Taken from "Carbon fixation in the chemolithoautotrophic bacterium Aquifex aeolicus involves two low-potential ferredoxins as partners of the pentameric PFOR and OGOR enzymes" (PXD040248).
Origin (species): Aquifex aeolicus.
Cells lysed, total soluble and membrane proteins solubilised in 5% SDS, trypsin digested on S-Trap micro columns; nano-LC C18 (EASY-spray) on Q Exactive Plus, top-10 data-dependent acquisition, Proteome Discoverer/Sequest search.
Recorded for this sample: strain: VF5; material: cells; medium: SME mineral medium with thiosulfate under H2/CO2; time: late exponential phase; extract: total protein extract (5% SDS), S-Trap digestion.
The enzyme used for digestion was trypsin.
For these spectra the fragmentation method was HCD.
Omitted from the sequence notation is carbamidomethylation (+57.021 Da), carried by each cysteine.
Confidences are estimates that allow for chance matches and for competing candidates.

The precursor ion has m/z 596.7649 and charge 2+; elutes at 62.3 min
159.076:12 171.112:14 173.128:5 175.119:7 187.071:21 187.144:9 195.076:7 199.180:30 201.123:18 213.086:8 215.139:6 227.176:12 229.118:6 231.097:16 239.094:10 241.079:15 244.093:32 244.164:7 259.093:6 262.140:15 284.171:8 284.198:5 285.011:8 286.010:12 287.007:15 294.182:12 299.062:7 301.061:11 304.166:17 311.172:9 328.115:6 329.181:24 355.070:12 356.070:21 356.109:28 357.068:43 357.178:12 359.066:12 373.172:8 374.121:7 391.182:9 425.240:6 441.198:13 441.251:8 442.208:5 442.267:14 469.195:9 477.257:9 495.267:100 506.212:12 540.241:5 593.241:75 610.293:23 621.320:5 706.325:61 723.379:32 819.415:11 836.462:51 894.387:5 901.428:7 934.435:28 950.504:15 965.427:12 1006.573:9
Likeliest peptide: EEDLLSDEDK (prob. 99%)
PTMs: none
Chemical formula: C48H77N11O24
Calculated mass: 1191.5143 Da
Mass error: +0.8 ppm
Matched intensity: 28%
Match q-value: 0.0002
Species: Aquifex aeolicus
Specificity: one end was not made by the enzyme
Peak identities:
159.076 12 none
171.112 14 none
173.128 5 none
175.119 7 none
187.071 21 none
187.144 9 none
195.076 7 none
199.180 30 none
201.123 18 none
213.086 8 none
215.139 6 none
227.176 12 none
229.118 6 none
231.097 16 a2
239.094 10 none
241.079 15 b2-H2O
244.093 32 none
244.164 7 none
259.093 6 b2
262.140 15 y2
284.171 8 none
284.198 5 none
285.011 8 none
286.010 12 none
287.007 15 none
294.182 12 none
299.062 7 none
301.061 11 none
304.166 17 none
311.172 9 none
328.115 6 none
329.181 24 none
355.070 12 none
356.070 21 none
356.109 28 b3-H2O
357.068 43 none
357.178 12 none
359.066 12 none
373.172 8 y3-H2O
374.121 7 b3
391.182 9 y3
425.240 6 none
441.198 13 none
441.251 8 none
442.208 5 none
442.267 14 none
469.195 9 b4-H2O
477.257 9 none
495.267 100 none
506.212 12 y4
540.241 5 none
593.241 75 y5
610.293 23 none
621.320 5 none
706.325 61 y6
723.379 32 none
819.415 11 y7
836.462 51 none
894.387 5 none
901.428 7 none
934.435 28 y8
950.504 15 none
965.427 12 none
1006.573 9 none